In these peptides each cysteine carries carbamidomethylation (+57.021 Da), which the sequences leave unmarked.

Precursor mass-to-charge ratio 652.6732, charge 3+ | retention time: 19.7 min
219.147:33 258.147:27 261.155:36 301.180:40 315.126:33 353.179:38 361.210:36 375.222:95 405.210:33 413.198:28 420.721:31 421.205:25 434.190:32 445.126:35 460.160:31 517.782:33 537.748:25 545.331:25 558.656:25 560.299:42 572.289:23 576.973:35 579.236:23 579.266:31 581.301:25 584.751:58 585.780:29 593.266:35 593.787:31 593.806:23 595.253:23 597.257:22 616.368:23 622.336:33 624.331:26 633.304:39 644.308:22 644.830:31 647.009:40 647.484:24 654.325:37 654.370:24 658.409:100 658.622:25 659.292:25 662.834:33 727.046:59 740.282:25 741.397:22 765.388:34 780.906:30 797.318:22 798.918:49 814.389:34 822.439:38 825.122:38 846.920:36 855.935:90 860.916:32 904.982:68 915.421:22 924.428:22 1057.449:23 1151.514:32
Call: FVNDLHDSEQILAVVEK
P(correct): 90%
Mods: none
Molecular formula: C87H138N22O29
Theoretical neutral mass: 1955.0000 Da
Precursor error: -1.1 ppm
Cleavages seen: 6 of 16
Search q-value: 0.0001
Neutral mass: 1954.998 Da
Fragment ions:
* 658.409 = y6
* 375.222 = y3
* 904.982 = y16++
* 584.751 = b10-NH3++
* 647.009 = prec-NH3+++
* 846.920 = y15-NH3++
* 593.266 = b10++
* 219.147 = a2
* 258.147 = y2-H2O
* 545.331 = y5
* 1057.449 = b9

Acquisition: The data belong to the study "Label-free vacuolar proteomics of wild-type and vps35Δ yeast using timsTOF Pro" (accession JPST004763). The analysed material came from Saccharomyces cerevisiae. Sample conditions: strain: BY4741; material: isolated vacuoles; genotype: vps35 deletion; time: stationary phase. Enzymatic digestion was performed using trypsin. Analysis was carried out on timsTOF Pro.